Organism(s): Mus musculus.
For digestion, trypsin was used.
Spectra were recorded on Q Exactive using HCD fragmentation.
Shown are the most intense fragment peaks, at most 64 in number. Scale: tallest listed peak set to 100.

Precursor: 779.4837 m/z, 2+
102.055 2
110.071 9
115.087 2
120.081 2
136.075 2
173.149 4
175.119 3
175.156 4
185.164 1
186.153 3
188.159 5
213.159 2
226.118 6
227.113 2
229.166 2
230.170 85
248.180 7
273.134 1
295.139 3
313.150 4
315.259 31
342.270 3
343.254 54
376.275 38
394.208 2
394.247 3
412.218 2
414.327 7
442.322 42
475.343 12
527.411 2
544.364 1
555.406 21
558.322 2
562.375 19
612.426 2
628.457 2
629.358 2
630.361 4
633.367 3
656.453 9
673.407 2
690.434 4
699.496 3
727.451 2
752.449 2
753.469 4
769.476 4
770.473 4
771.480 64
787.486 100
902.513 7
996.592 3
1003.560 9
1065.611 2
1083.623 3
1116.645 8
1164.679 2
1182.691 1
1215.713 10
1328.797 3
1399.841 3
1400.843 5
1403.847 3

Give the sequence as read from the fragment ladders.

The neutral mass calculated from the precursor m/z 779.4837 and charge 2+ is 1556.953 Da.

y ladder, read from the C-terminal end, beginning with water plus a proton (19.018):
y1 376.275: +357.257 = K(+229.16)
y2 475.343: +99.068 = V
y3 562.375: +87.032 = S
y4 690.434: +128.059 = Q
y5 787.486: +97.052 = P
y6 902.513: +115.027 = D
y7 1003.560: +101.047 = T
y8 1116.645: +113.085 = L/I
y9 1215.713: +99.068 = V
Last y -> MH+ (whole peptide): 342.25 = L/I with the terminal +229.16

For the b series, read from the N-terminus and start from a proton (1.007):
b1 343.254: +342.247 = L/I with the terminal +229.16
b2 442.322: +99.068 = V
b3 555.406: +113.084 = L/I
b4 656.453: +101.047 = T
b5 771.480: +115.027 = D
b7 996.592: +225.112 = possibly P + Q
b8 1083.623: +87.031 = S
b9 1182.691: +99.068 = V
Remainder from the last b ion to MH+ minus water: 357.26 = K(+229.16)

The matching sequence is [TMT6plex]-IVLTDPQSVK[TMT6plex], which has a calculated mass of 1556.954 Da. Telling L from I takes more than these masses.

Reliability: 0.99
Assignments: VL-CO internal 185.164, VL internal 213.159, PQ internal 226.118, whole tag 230.170, PQS-H2O internal 295.139, PQS internal 313.150, a1+ 315.259, b1+ 343.254, y1+ 376.275, y5++ 394.247, PQSV internal 412.218, a2+ 414.327, b2+ 442.322, y2+ 475.343, a3+ 527.411, y3-H2O+ 544.364, b3+ 555.406, y3+ 562.375, a4+ 628.457, b4+ 656.453, y4-NH3+ 673.407, y4+ 690.434, b5-H2O+ 753.469, y5-H2O+ 769.476, precursor-H2O++ 770.473, b5+ 771.480, y5+ 787.486, y6+ 902.513, b7+ 996.592, y7+ 1003.560, b8-H2O+ 1065.611, b8+ 1083.623, y8+ 1116.645, b9-H2O+ 1164.679, b9+ 1182.691, y9+ 1215.713